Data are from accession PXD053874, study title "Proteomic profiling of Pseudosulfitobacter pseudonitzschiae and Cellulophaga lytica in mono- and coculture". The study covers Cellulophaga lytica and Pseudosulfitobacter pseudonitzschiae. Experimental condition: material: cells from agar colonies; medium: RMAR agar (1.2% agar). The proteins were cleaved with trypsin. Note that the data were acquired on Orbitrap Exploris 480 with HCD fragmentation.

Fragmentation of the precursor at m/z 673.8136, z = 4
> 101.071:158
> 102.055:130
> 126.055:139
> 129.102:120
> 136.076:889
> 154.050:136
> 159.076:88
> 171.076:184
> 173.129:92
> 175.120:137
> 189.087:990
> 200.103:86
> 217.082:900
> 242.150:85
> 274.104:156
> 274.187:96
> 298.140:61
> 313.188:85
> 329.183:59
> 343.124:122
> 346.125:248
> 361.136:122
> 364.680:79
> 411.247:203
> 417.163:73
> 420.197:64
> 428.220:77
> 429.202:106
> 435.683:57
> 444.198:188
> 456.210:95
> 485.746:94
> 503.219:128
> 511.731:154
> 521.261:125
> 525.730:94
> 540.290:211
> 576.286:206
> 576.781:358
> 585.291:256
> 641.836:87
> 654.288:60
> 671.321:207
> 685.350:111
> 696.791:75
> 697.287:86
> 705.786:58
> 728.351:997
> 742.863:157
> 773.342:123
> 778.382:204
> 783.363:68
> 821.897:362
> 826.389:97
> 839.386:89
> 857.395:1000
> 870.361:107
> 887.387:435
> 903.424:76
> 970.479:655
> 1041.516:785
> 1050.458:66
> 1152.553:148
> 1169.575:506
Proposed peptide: SEEANKNNYSADSIQALEGMEHVR
How sure: secure, 99%
Chemical formula: C110H174N34O43S
Mass error: +2.2 ppm
Intensity explained: 87%
Backbone bonds with an ion: 19 of 23
From protein: DNA gyrase subunit B (gyrB, F0RGC0)
Taxon: Cellulophaga lytica
Precursor neutral mass: 2691.225 Da
Fragment annotation:
> 101.071:158 Q immonium
> 102.055:130 E immonium
> 126.055:139 unknown
> 129.102:120 unknown
> 136.076:889 Y immonium
> 154.050:136 unknown
> 159.076:88 internal-SA
> 171.076:184 unknown
> 173.129:92 unknown
> 175.120:137 y1
> 189.087:990 a2
> 200.103:86 internal-QA
> 217.082:900 b2
> 242.150:85 internal-IQ
> 274.104:156 internal-SAD
> 274.187:96 y2
> 298.140:61 unknown
> 313.188:85 internal-IQA
> 329.183:59 internal-SIQ
> 343.124:122 unknown
> 346.125:248 b3
> 361.136:122 internal-SADS
> 364.680:79 y6++
> 411.247:203 y3
> 417.163:73 b4
> 420.197:64 y7-H2O++
> 428.220:77 unknown
> 429.202:106 y7++
> 435.683:57 b8-NH3++
> 444.198:188 b8++
> 456.210:95 unknown
> 485.746:94 y8++
> 503.219:128 unknown
> 511.731:154 unknown
> 521.261:125 y9++
> 525.730:94 b9++
> 540.290:211 y4
> 576.286:206 y10-H2O++
> 576.781:358 y10-NH3++
> 585.291:256 y10++
> 641.836:87 y11++
> 654.288:60 unknown
> 671.321:207 unknown
> 685.350:111 y12++
> 696.791:75 b13-H2O++
> 697.287:86 b13-H2O++ M+1
> 705.786:58 unknown
> 728.351:997 y6
> 742.863:157 y13++
> 773.342:123 b7
> 778.382:204 y14++
> 783.363:68 unknown
> 821.897:362 y15++
> 826.389:97 unknown
> 839.386:89 y7-H2O
> 857.395:1000 y7
> 870.361:107 b8-NH3
> 887.387:435 b8
> 903.424:76 y16++
> 970.479:655 y8
> 1041.516:785 y9
> 1050.458:66 b9
> 1152.553:148 y10-NH3
> 1169.575:506 y10